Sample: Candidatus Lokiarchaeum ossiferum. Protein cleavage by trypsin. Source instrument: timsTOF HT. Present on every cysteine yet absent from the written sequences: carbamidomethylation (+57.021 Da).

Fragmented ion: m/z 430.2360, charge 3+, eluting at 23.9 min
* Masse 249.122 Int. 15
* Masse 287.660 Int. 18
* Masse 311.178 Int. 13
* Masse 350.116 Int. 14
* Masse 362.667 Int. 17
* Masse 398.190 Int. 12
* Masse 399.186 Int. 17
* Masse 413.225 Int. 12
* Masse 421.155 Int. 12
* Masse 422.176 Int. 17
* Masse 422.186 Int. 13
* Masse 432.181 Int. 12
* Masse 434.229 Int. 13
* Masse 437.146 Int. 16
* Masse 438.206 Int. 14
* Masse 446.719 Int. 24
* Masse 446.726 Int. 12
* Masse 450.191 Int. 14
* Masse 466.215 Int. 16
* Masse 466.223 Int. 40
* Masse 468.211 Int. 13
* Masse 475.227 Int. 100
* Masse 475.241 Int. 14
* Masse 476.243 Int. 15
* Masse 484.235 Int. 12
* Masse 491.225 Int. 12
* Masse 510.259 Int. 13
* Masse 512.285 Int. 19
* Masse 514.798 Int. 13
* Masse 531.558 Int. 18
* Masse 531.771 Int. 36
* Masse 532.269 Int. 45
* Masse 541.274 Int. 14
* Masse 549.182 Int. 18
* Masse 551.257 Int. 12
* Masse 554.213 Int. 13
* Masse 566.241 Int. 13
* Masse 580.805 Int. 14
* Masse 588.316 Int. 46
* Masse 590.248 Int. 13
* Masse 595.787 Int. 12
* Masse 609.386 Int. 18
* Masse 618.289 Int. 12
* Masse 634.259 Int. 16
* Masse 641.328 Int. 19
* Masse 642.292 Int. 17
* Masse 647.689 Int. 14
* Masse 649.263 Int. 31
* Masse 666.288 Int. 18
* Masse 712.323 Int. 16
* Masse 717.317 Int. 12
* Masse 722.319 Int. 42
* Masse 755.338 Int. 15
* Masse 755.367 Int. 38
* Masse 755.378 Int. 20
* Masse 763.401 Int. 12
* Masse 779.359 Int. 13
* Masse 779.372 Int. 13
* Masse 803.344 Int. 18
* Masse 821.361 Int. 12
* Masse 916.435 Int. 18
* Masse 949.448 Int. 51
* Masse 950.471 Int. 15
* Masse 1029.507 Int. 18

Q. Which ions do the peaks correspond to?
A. y4 at 512.285, y5 at 641.328, y6 at 755.367, y7²⁺ at 446.719, y8 at 949.448, y8²⁺ at 475.227, y9²⁺ at 531.771, y10²⁺ at 588.316, b8²⁺ at 446.726, y7-NH3²⁺ at 438.206, y8-H2O²⁺ at 466.223, y9²⁺ 13C at 532.269

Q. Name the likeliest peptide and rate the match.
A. ILIGHNEDLHK
Match confidence: 0.99

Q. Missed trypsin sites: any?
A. Count: 0.

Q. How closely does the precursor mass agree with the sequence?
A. Taking 430.2385 as the calculated m/z, the error equals -5.7 ppm.

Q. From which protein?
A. Peptidase C45 hydrolase domain-containing protein (NEF87_001950, A0ABY6HQH2), residues 111 to 121.